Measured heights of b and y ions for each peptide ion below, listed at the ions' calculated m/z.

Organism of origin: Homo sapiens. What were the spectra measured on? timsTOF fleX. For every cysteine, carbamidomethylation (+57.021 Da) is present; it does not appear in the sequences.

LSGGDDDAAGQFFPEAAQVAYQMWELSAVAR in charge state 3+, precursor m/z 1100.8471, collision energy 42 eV
* 503.294 -> 100 (y5)
* 731.284 -> 84 (b8)
* 745.420 -> 92 (y7)
* 931.500 -> 22 (y8)
* 987.401 -> 71 (b11)
* 1062.540 -> 43 (y9)
* 1190.599 -> 100 (y10)
* 1221.599 -> 90 (y21++)
* 1353.662 -> 90 (y11)

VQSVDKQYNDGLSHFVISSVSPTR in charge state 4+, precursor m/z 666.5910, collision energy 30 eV
* 460.251 -> 56 (y4)
* 531.764 -> 78 (b9++)
* 559.320 -> 63 (y5)
* 589.278 -> 54 (b10++)
* 646.352 -> 53 (y6)
* 658.852 -> 25 (y12++)
* 743.904 -> 52 (y14++)
* 785.415 -> 12 (b7)
* 786.376 -> 39 (b14++)
* 858.439 -> 100 (y16++)
* 909.444 -> 63 (b16++)
* 945.536 -> 40 (y9)
* 965.987 -> 54 (b17++)
* 1053.019 -> 34 (b19++)
* 1062.521 -> 23 (b9)
* 1068.048 -> 47 (y19++)

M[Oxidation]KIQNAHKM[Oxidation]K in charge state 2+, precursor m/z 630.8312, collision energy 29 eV
* 630.339 -> 78 (y5)
* 631.323 -> 100 (b5)
* 702.360 -> 52 (b6)
* 744.382 -> 61 (y6)
* 872.441 -> 58 (y7)
* 1114.550 -> 11 (b9)

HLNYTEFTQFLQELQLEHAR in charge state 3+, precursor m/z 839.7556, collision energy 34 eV
* 377.204 -> 100 (y6++)
* 379.677 -> 85 (b6++)
* 383.215 -> 37 (y3)
* 503.735 -> 73 (b8++)
* 512.258 -> 73 (y4)
* 562.296 -> 90 (y9++)
* 567.764 -> 44 (b9++)
* 618.838 -> 38 (y10++)
* 625.342 -> 21 (y5)
* 692.373 -> 88 (y11++)
* 753.400 -> 77 (y6)
* 758.347 -> 21 (b6)
* 826.391 -> 71 (b13++)
* 866.484 -> 31 (y7)
* 905.415 -> 48 (b7)
* 946.963 -> 78 (b15++)
* 995.505 -> 50 (y16++)
* 995.527 -> 10 (y8)
* 1006.463 -> 69 (b8)
* 1077.037 -> 56 (y17++)
* 1123.585 -> 42 (y9)
* 1134.058 -> 88 (y18++)
* 1134.521 -> 23 (b9)
* 1281.590 -> 28 (b10)

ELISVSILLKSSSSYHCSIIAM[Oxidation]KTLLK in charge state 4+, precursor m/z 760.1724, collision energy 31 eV
* 742.435 -> 63 (b7)
* 855.519 -> 18 (b8)
* 952.993 -> 56 (b17++)
* 968.603 -> 36 (b9)
* 1035.540 -> 100 (y18++)
* 1092.082 -> 82 (y19++)
* 1148.624 -> 99 (y20++)
* 1205.166 -> 80 (y21++)

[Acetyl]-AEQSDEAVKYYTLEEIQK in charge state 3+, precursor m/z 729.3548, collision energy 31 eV
* 371.156 -> 27 (b3)
* 388.255 -> 44 (y3)
* 458.188 -> 14 (b4)
* 500.733 -> 48 (b9++)
* 512.271 -> 49 (y8++)
* 517.298 -> 51 (y4)
* 573.215 -> 49 (b5)
* 582.264 -> 22 (b10++)
* 593.803 -> 65 (y9++)
* 646.341 -> 6 (y5)
* 657.851 -> 60 (y10++)
* 663.796 -> 41 (b11++)
* 702.258 -> 38 (b6)
* 707.385 -> 38 (y11++)
* 714.320 -> 39 (b12++)
* 742.903 -> 57 (y12++)
* 759.425 -> 48 (y6)
* 773.295 -> 56 (b7)
* 807.425 -> 51 (y13++)
* 860.472 -> 26 (y7)
* 864.938 -> 61 (y14++)
* 872.363 -> 54 (b8)
* 908.454 -> 41 (y15++)
* 956.447 -> 15 (b16++)
* 972.483 -> 100 (y16++)
* 1000.458 -> 17 (b9)
* 1020.476 -> 41 (b17++)
* 1023.536 -> 40 (y8)
* 1037.005 -> 55 (y17++)
* 1163.521 -> 25 (b10)
* 1186.599 -> 30 (y9)
* 1326.585 -> 19 (b11)
* 1427.633 -> 23 (b12)

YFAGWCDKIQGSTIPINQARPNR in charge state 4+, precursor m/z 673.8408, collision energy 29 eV
* 311.139 -> 56 (b2)
* 428.231 -> 98 (y7++)
* 533.299 -> 100 (y9++)
* 625.277 -> 63 (b5)
* 635.290 -> 81 (b10++)
* 640.365 -> 51 (y11++)
* 712.392 -> 86 (y13++)
* 757.840 -> 85 (b13++)
* 832.963 -> 91 (y15++)
* 897.011 -> 66 (y16++)
* 900.334 -> 10 (b7)
* 1141.514 -> 36 (b9)